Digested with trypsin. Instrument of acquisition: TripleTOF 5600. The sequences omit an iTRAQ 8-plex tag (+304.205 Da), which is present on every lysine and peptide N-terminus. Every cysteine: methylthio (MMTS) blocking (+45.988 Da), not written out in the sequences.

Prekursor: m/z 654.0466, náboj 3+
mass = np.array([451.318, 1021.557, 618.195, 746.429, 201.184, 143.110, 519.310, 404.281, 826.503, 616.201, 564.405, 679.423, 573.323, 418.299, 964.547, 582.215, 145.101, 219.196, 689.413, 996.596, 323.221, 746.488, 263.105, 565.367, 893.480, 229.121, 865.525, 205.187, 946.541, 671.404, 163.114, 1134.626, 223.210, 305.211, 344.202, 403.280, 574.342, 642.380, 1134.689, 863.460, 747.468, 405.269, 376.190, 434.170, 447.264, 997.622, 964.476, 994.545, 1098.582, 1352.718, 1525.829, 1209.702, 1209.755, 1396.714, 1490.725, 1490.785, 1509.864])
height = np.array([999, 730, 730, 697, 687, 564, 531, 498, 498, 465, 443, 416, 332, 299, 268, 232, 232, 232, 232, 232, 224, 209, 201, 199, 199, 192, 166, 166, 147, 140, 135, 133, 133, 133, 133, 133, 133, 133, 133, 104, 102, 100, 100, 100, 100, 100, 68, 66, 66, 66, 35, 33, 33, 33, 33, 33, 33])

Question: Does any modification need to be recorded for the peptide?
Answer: The answer is no.

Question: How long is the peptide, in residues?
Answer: Residues: 13.

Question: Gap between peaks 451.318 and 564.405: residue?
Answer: The gap amounts to 113.087; the matching residue is leucine or isoleucine (L/I) at residue mass 113.084.

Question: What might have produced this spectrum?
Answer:
1) VDLGGFAGLFDLK - 0.90

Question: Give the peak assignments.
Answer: 451.318 (y1 +K); 564.405 (y2 +L); 679.423 (y3 +D); 826.503 (y4 +F); 996.596 (y6 +GL); 404.281 (b1 +V); 519.310 (b2 +D); 689.413 (b4 +LG); 746.429 (b5 +G); 964.547 (b7 +FA); 1021.557 (b8 +G); 1134.626 (b9 +L); 1396.714 (b11 +FD); 671.404 (b4-H2O); 946.541 (b7-H2O); 263.105 (internal-FD); 305.211 (intact tag)

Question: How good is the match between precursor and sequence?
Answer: Error -5.7 ppm vs. calculated m/z 654.0503.

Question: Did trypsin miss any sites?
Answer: No.

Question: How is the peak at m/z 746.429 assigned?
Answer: Ion: b5. m/z: 746.429. Corresponds to the first 5 residues (VDLGG), charge 1+.

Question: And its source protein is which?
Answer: Trifunctional purine biosynthetic protein adenosine-3 (GART, P22102), residues 468 to 480.